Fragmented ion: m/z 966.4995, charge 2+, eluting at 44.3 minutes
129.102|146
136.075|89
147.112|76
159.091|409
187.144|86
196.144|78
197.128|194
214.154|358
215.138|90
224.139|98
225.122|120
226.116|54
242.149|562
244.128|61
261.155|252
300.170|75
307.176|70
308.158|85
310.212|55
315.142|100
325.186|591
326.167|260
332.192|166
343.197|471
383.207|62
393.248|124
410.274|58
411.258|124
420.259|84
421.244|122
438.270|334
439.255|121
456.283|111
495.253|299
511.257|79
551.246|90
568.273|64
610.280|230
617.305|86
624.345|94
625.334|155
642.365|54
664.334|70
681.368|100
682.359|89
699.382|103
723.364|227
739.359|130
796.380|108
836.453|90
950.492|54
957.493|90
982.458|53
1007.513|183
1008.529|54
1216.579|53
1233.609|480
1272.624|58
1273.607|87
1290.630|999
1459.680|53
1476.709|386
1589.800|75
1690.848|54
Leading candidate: QLTLWGPEGNILDYANK (99%)
Mods: none
Monoisotopic mass: 1930.9789 Da
Bonds covered: 14 of 16
Protein's organism: Homo sapiens
Peak assignments:
129.102|146 (y1-H2O+)
136.075|89 (imm Y)
147.112|76 (y1+)
159.091|409 (imm W)
187.144|86 (internal LT-CO)
196.144|78 (?)
197.128|194 (internal LT-H2O)
214.154|358 (a2+)
215.138|90 (internal LT)
224.139|98 (b2-H2O+)
225.122|120 (b2-NH3+)
226.116|54 (?)
242.149|562 (b2+)
244.128|61 (y2-NH3+)
261.155|252 (y2+)
300.170|75 (internal LW)
307.176|70 (?)
308.158|85 (?)
310.212|55 (?)
315.142|100 (?)
325.186|591 (b3-H2O+)
326.167|260 (b3-NH3+)
332.192|166 (y3+)
343.197|471 (b3+)
383.207|62 (?)
393.248|124 (?)
410.274|58 (?)
411.258|124 (?)
420.259|84 (?)
421.244|122 (?)
438.270|334 (b4-H2O+)
439.255|121 (b4-NH3+)
456.283|111 (b4+)
495.253|299 (y4+)
511.257|79 (?)
551.246|90 (?)
568.273|64 (?)
610.280|230 (y5+)
617.305|86 (y11++)
624.345|94 (b5-H2O+)
625.334|155 (b5-NH3+)
642.365|54 (b5+)
664.334|70 (?)
681.368|100 (b6-H2O+)
682.359|89 (b6-NH3+)
699.382|103 (b6+)
723.364|227 (y6+)
739.359|130 (?)
796.380|108 (?)
836.453|90 (y7+)
950.492|54 (y8+)
957.493|90 (parent-H2O++)
982.458|53 (?)
1007.513|183 (y9+)
1008.529|54 (?)
1216.579|53 (y11-NH3+)
1233.609|480 (y11+)
1272.624|58 (y12-H2O+)
1273.607|87 (y12-NH3+)
1290.630|999 (y12+)
1459.680|53 (y13-NH3+)
1476.709|386 (y13+)
1589.800|75 (y14+)
1690.848|54 (y15+)

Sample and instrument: The origin of the sample is Homo sapiens. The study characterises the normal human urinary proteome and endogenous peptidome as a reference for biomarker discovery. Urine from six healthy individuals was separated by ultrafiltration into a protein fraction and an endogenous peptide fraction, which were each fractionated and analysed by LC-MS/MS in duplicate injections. Peptides were fragmented with HCD.